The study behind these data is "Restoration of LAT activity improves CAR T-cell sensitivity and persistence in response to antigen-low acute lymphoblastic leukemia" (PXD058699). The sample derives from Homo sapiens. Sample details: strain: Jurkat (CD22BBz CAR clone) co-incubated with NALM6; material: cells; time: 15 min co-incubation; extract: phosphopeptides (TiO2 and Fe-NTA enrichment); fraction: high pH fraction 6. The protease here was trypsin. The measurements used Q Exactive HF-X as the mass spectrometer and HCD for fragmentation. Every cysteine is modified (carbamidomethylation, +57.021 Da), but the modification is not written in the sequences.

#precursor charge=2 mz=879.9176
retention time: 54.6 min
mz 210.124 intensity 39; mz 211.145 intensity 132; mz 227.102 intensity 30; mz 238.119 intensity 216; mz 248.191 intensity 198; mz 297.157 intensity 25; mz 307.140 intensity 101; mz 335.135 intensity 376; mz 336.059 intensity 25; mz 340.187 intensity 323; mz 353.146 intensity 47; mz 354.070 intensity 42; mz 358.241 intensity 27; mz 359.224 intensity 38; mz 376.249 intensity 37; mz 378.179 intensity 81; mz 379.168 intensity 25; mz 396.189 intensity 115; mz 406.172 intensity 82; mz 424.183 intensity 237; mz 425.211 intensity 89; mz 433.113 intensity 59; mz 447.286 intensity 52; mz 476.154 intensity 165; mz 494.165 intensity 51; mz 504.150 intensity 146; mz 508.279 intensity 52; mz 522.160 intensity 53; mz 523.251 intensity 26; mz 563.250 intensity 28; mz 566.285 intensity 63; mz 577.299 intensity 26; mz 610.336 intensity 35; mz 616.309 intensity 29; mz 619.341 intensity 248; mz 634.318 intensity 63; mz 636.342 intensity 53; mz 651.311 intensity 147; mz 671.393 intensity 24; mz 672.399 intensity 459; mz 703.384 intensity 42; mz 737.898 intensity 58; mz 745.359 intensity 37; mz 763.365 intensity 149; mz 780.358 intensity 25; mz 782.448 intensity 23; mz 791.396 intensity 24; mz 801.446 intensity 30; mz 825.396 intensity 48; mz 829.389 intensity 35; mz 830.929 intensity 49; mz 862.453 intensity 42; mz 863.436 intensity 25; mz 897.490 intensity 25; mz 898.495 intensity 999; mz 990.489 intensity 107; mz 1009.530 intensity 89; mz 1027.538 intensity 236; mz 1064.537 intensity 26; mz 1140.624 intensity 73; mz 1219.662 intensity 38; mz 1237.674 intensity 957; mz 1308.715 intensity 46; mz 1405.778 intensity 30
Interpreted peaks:
- 248.191: y(2) +PK[+4.0251]
- 376.249: y(3) +Q
- 447.286: y(4) +A
- 672.399: y(7) +PGA
- 801.446: y(8) +E
- 898.495: y(9) +P
- 1027.538: y(10) +E
- 1140.624: y(11) +L
- 1237.674: y(12) +P
- 619.341: y(12)^2
- 1308.715: y(13) +A
- 703.384: y(14)^2 +P
- 354.070: b(3) +EGS[+79.9663]
- 522.160: b(5) +PA
- 358.241: y(3)-H2O
- 359.224: y(3)-NH3
- 1009.530: y(10)-H2O
- 1219.662: y(12)-H2O
- 610.336: y(12)-H2O^2
- 737.898: y(15)-H3PO4^2
- 336.059: b(3)-H2O
- 353.146: b(4)-H3PO4
- 433.113: b(4)-H2O
- 424.183: b(5)-H3PO4
- 504.150: b(5)-H2O
- 634.318: b(7)-H3PO4
- 763.365: b(8)-H3PO4
- 494.165: a(5)
- 830.929: precursor-H3PO4^2
- 211.145: int. PL
- 227.102: int. EP
- 297.157: int. AQP
- 340.187: int. PLE
- 508.279: int. PAPLE
- 523.251: int. PEPGAA
- 566.285: int. PLEPE
Ranked matches:
  EGS[+79.9663]PAPLEPEPGAAQPK[+4.0251] (high)
Elemental formula: C73H112[2H]4N19O29P
Theoretical neutral mass: 1757.8175 Da
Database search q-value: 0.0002
Protein: Forkhead box protein K2 (FOXK2, Q01167)
Taxon: Homo sapiens
Precursor neutral mass: 1757.821 Da
Residues whose order the peaks leave open: E1-S3, P11-A13, P16-K17